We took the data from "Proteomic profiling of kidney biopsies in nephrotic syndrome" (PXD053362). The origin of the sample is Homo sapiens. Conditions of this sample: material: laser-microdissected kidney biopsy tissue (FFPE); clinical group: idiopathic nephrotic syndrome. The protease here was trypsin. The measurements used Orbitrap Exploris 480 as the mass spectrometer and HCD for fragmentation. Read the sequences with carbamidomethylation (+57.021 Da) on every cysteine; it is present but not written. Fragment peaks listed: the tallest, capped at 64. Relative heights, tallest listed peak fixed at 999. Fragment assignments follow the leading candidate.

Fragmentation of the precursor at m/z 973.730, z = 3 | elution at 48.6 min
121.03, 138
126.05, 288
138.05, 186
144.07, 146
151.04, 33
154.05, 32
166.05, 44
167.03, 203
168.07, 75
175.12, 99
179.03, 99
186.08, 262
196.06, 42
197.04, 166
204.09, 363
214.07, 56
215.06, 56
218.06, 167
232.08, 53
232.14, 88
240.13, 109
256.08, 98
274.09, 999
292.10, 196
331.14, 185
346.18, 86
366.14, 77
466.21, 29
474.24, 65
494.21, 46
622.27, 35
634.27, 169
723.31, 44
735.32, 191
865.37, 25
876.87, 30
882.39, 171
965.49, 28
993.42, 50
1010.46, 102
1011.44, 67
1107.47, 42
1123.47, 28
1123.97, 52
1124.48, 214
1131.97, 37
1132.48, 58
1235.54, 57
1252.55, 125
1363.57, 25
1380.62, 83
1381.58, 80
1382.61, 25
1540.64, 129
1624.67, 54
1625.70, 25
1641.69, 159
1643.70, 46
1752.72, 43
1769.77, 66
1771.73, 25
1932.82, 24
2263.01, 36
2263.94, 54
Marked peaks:
- 175.12: y1
- 232.14: y2
- 346.18: y3
- 474.24: y4
- 634.27: y5
- 735.32: y6
- 882.39: y7
- 1010.46: y8
- 1124.48: y9
- 1252.55: y10
- 1380.62: y11
- 1540.64: y12
- 1641.69: y13
- 1769.77: y14
- 1932.82: y15
- 218.06: b2
- 331.14: b3
- 494.21: b4
- 622.27: b5
- 723.31: b6
- 1381.58: b11
- 865.37: y7-NH3
- 993.42: y8-NH3
- 1107.47: y9-NH3
- 1235.54: y10-NH3
- 1624.67: y13-NH3
- 1752.72: y14-NH3
- 876.87: y14-NH3(2+)
- 1363.57: b11-H2O
- 1771.73: b14-H2O
- 466.21: a4
- 138.05: HexNAc fragment oxonium
- 144.07: HexNAc fragment oxonium
- 168.07: HexNAc-2H2O oxonium
- 186.08: HexNAc-H2O oxonium
- 204.09: HexNAc oxonium
- 274.09: NeuAc-H2O oxonium
- 292.10: NeuAc oxonium
- 366.14: HexHexNAc oxonium
- 1131.97: Y0(2+)
Interpretation: GCLYQTCQQNQFTCQNGR with O-linked sugar of composition HexNAc1Hex1NeuAc1 (+656.228 Da) (unlocalised)
Confidence: fairly high
Precursor neutral mass: 2918.168 Da